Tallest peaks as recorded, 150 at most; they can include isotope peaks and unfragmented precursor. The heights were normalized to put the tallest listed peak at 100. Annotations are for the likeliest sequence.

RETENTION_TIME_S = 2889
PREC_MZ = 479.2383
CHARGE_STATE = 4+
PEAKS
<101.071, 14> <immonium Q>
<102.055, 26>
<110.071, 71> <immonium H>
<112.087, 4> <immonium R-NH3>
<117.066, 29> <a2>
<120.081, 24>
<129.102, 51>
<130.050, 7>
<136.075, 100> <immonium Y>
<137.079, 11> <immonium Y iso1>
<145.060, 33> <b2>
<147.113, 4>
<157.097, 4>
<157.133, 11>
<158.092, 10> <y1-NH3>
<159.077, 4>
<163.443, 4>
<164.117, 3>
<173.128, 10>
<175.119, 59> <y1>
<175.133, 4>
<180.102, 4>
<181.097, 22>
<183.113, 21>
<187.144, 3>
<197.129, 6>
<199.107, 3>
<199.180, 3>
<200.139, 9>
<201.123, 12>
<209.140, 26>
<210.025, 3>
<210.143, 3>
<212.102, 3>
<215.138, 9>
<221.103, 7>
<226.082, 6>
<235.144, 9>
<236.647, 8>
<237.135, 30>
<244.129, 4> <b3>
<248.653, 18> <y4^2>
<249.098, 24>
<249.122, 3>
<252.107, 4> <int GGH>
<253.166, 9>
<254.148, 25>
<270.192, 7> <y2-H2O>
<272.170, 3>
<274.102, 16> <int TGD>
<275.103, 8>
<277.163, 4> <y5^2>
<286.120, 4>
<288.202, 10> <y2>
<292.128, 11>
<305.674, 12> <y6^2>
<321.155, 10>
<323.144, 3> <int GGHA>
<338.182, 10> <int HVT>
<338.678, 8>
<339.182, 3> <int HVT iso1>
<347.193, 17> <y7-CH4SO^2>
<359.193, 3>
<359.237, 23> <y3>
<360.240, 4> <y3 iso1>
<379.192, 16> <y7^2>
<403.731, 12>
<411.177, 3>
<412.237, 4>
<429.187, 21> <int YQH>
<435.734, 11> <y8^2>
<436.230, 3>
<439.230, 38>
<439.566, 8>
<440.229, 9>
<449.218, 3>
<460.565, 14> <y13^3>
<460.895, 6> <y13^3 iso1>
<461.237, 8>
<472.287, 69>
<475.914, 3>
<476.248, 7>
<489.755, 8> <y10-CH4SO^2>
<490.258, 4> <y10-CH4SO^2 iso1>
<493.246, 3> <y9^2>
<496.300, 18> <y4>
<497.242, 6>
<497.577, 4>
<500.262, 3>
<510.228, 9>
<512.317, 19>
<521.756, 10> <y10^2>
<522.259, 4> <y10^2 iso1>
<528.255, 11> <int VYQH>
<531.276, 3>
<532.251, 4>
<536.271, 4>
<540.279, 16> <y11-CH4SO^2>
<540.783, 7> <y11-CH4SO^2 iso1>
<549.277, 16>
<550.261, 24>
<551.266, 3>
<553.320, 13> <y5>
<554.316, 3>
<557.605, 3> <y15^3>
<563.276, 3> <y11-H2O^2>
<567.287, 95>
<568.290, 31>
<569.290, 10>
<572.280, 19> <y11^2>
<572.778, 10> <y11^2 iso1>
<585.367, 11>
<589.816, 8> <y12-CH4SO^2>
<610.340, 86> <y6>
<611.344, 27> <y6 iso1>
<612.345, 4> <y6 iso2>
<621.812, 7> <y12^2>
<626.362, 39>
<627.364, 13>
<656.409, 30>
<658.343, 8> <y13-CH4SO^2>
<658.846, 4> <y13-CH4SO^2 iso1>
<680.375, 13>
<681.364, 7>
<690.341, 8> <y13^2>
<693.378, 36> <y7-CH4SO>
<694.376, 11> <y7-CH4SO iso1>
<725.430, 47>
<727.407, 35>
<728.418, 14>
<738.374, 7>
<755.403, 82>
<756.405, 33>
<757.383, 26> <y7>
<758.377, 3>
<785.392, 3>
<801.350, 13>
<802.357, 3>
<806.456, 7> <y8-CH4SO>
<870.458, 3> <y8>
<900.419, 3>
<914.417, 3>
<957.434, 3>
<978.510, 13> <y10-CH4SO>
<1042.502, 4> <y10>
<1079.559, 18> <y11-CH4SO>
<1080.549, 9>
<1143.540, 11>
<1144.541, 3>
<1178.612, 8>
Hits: {"SGVYQHVTGDLM[Oxidation]GGHAIR": "very strong, 99%"}
Mods: oxidation on M12 | Elemental formula: C81H128N26O26S | Mass error: +1.4 ppm | Matched intensity: 43% | Backbone bonds with an ion: 15 of 17 | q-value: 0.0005 | Protein: Cathepsin B (CTSB, A1E295) | Residues: 264-281 | Taxon: Sus scrofa

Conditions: organism=Sus scrofa domesticus. Conditions of this sample: strain: primary endometrial cells; material: extracellular vesicles from cell culture medium; medium: DMEM without fetal bovine serum. For digestion, trypsin was used. The instrument in this experiment was Q Exactive.